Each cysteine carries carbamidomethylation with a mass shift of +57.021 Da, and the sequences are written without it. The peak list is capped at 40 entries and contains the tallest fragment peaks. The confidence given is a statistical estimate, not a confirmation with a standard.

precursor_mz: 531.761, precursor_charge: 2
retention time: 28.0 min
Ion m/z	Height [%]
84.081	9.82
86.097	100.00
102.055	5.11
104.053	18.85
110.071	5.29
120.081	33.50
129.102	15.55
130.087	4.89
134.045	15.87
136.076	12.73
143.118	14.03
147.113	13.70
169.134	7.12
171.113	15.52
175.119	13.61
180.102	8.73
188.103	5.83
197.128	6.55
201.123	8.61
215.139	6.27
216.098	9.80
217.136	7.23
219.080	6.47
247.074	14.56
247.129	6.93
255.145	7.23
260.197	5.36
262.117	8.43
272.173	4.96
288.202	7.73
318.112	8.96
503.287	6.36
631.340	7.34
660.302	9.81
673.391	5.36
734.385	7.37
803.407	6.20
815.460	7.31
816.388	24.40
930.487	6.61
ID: KCLEEVGLD
Match confidence: weak
Precursor neutral mass: 1061.507 Da
Ion assignments:
y1 134.045
y2 247.129
b5 660.302
b7 816.388
imm K-NH3 84.081
imm L/I 86.097
imm E 102.055

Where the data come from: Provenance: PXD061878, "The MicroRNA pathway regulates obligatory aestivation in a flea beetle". Organism: Psylliodes chrysocephalus. Recorded for this sample: material: whole body, adult females (pool of 4). Cleavage enzyme: trypsin. Instrument: Q Exactive, HCD.